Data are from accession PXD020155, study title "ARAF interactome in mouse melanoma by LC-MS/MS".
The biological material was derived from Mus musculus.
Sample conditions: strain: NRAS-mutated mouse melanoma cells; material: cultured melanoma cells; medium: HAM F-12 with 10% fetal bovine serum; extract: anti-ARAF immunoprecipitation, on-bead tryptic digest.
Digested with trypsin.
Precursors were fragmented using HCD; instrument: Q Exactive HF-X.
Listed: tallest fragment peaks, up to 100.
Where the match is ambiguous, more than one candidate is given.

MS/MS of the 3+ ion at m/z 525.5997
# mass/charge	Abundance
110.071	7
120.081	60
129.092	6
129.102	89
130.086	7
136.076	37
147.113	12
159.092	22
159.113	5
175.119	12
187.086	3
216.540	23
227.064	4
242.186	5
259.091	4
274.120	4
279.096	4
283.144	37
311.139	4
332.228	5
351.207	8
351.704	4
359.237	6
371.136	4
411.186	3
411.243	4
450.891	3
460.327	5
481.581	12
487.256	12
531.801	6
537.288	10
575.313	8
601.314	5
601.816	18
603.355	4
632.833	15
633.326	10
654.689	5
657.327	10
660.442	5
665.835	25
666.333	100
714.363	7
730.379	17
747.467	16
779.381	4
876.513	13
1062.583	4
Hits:
1. FYDSWESTVKGKK | 0.99
Modifications: none | Calculated mass: 1573.7777 Da | Explained intensity: 51% | From protein: Serine/threonine-protein kinase WNK1 (Wnk1, P83741) | Protein's organism: Mus musculus | Order taken from the database: T8-V9, G11-K12
Peak assignments: 147.113 [y(1)], 332.228 [y(3)], 460.327 [y(4)], 660.442 [y(6)], 747.467 [y(7)], 876.513 [y(8)], 1062.583 [y(9)], 531.801 [y(9)++], 575.313 [y(10)++], 632.833 [y(11)++], 714.363 [y(12)++], 311.139 [b(2)], 129.102 [y(1)-H2O], 130.086 [y(1)-NH3], 283.144 [a(2)], 120.081 [imm(F)], 136.076 [imm(Y)], 159.092 [imm(W)]